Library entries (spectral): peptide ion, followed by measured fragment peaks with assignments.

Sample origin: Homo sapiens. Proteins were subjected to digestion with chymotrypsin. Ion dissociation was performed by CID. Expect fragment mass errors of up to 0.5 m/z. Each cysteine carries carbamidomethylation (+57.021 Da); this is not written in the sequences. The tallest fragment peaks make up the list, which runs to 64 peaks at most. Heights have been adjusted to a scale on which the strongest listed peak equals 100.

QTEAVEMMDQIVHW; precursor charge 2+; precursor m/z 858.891
* 342.21 -> 16 y2 or b3-NH3
* 554.35 -> 17 y4
* 719.14 -> 19
* 745.33 -> 16
* 757.06 -> 18
* 759.89 -> 22
* 766.66 -> 16
* 767.55 -> 17
* 772.45 -> 25
* 776.62 -> 45
* 784.51 -> 17
* 791.73 -> 17
* 793.19 -> 25
* 794.08 -> 22
* 795.62 -> 24
* 797.37 -> 37 y6
* 798.29 -> 18 y6 isotope
* 800.17 -> 16
* 801.28 -> 20
* 802.15 -> 16
* 809.19 -> 21
* 813.09 -> 23
* 814.53 -> 20
* 815.47 -> 29
* 816.62 -> 17
* 818.86 -> 18
* 819.84 -> 23
* 828.58 -> 26
* 831.80 -> 16
* 836.29 -> 20
* 837.32 -> 24
* 838.27 -> 17
* 840.59 -> 50
* 841.43 -> 38
* 842.39 -> 43
* 843.48 -> 29
* 845.53 -> 18
* 846.92 -> 27
* 849.96 -> 100 parent-H2O 2+
* 913.63 -> 16
* 922.51 -> 21
* 928.44 -> 25 y7
* 979.60 -> 16
* 993.59 -> 18
* 997.35 -> 33
* 1020.74 -> 25
* 1024.54 -> 17
* 1029.60 -> 26
* 1036.26 -> 19
* 1057.82 -> 24
* 1059.53 -> 41 y8
* 1060.40 -> 29 y8 isotope
* 1084.67 -> 16
* 1093.57 -> 25
* 1132.77 -> 16
* 1157.86 -> 16
* 1158.54 -> 20
* 1163.57 -> 16 b10
* 1164.73 -> 18
* 1188.54 -> 57 y9
* 1189.53 -> 17 y9 isotope
* 1195.56 -> 23
* 1222.72 -> 38
* 1287.62 -> 16 y10
ID confidence: firm

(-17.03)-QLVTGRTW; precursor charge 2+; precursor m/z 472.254
* 188.12 -> 6
* 205.11 -> 8 y1
* 227.11 -> 1
* 296.24 -> 12 a3
* 297.18 -> 1
* 306.16 -> 12 y2 or b3-H2O
* 310.80 -> 3
* 316.17 -> 1
* 324.18 -> 27 b3
* 325.11 -> 3
* 336.25 -> 2
* 341.20 -> 2
* 351.23 -> 2
* 360.28 -> 28 y6 2+
* 392.45 -> 1
* 397.35 -> 4
* 398.36 -> 2
* 400.20 -> 2
* 404.04 -> 2
* 407.23 -> 8 b4-H2O
* 412.22 -> 1
* 414.20 -> 1
* 418.20 -> 1
* 425.24 -> 48 b4
* 426.26 -> 8 b4 isotope
* 428.37 -> 7
* 432.63 -> 2
* 436.23 -> 3
* 437.22 -> 1
* 439.97 -> 12
* 449.37 -> 4
* 450.47 -> 3
* 454.24 -> 24 a5
* 455.24 -> 3
* 456.82 -> 1
* 457.90 -> 1
* 460.14 -> 2
* 461.18 -> 1
* 462.33 -> 10 y3
* 463.44 -> 100 parent-H2O 2+
* 465.13 -> 1
* 466.11 -> 2
* 501.35 -> 2
* 519.25 -> 65 y4
* 520.25 -> 10 y4 isotope
* 529.29 -> 2
* 548.03 -> 2
* 553.70 -> 17
* 554.35 -> 1
* 585.40 -> 2
* 586.14 -> 4
* 587.24 -> 2
* 588.50 -> 1
* 592.41 -> 7
* 602.30 -> 3 y5-H2O
* 620.30 -> 63 y5
* 621.31 -> 13
* 638.30 -> 14 b6
* 639.40 -> 3 b6 isotope
* 641.83 -> 13
* 642.53 -> 16
* 719.38 -> 1
* 739.37 -> 22 b7
* 740.38 -> 4 b7 isotope
ID confidence: firm